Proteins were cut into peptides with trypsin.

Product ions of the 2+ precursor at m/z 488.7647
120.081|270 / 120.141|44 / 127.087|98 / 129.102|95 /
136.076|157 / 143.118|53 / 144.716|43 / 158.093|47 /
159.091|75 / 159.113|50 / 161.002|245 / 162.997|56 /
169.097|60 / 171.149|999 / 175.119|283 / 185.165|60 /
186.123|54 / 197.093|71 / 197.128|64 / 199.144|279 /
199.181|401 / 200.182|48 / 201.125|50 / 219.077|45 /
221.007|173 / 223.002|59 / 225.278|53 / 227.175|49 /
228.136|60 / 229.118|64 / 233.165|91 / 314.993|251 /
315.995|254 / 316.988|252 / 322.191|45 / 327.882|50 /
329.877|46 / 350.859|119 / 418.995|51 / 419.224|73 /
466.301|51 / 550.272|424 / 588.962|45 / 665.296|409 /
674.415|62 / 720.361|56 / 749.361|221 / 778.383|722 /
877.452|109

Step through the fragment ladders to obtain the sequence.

Precursor m/z = 488.7647, charge = 2+, neutral mass = 975.515 Da.

The y ions, taken from the C-terminus, build up from water plus a proton (19.018):
y1 175.119: +156.101 = R
y2 322.191: +147.072 = F
y4 550.272: +228.081 = perhaps M + P, or N + N (order unknown)
y5 665.296: +115.024 = D
y6 778.383: +113.087 = L/I
y7 877.452: +99.069 = V
Subtracting the last y ion from MH+: 99.07 = V

Partial sequence: VVLD[228.081 Da]FR. Mass does not tell L from I, so L stands for either.

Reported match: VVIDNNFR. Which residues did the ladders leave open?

228.081 = NN (calculated 228.086)
The peptide's calculated mass is 975.514 Da.

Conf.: 99%
Fragment ions: 120.08 (Imm-F), 158.09 (y1-NH3), 171.15 (a2), 175.12 (y1), 199.14 (b2), 201.13 (int ID-CO), 229.12 (int ID), 322.19 (y2), 550.27 (y4), 665.30 (y5), 778.38 (y6), 877.45 (y7)